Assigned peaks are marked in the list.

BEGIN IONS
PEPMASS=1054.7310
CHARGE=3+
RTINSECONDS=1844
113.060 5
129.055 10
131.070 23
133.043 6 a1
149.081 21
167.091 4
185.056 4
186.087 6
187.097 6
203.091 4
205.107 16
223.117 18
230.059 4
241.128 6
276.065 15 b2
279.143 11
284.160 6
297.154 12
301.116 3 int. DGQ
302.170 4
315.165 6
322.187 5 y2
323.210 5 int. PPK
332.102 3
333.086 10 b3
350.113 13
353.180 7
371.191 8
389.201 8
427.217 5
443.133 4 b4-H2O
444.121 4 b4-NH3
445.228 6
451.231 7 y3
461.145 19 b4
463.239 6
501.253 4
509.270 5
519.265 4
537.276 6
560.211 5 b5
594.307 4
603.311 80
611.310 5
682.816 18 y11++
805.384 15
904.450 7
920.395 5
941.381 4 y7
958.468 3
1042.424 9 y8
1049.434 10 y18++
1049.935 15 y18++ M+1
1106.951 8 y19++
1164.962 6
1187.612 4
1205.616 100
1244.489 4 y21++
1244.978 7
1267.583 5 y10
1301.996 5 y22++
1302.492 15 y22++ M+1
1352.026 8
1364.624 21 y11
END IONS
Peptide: C[+57.0215]DGQVDC[+57.0215]DN[+0.9840]GSDEQGC[+57.0215]PPKTC[+57.0215]SQDEFR
ID confidence: 90%
Elemental formula: C121H184N38O54S4; Calculated monoisotopic mass: 3161.1703 Da; Precursor mass error: +0.3 ppm; Share of listed intensity explained: 29%; Cleavages seen: 13 of 26; Protein match: Low-density lipoprotein receptor (LDLR, P01130); Position in protein: 89-115

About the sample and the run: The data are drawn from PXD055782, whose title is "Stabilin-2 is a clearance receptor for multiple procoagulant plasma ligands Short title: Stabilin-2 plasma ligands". Species: Homo sapiens. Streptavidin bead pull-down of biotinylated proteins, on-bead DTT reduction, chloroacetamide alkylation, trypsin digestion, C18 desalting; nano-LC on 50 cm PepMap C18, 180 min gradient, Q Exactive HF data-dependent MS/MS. Recorded for this sample: material: cultured cells incubated with human plasma; treatment: human plasma and biotin (TurboID proximity labeling); extract: streptavidin pull-down of biotinylated proteins. Proteins were proteolysed with trypsin. How were the ions fragmented? By HCD.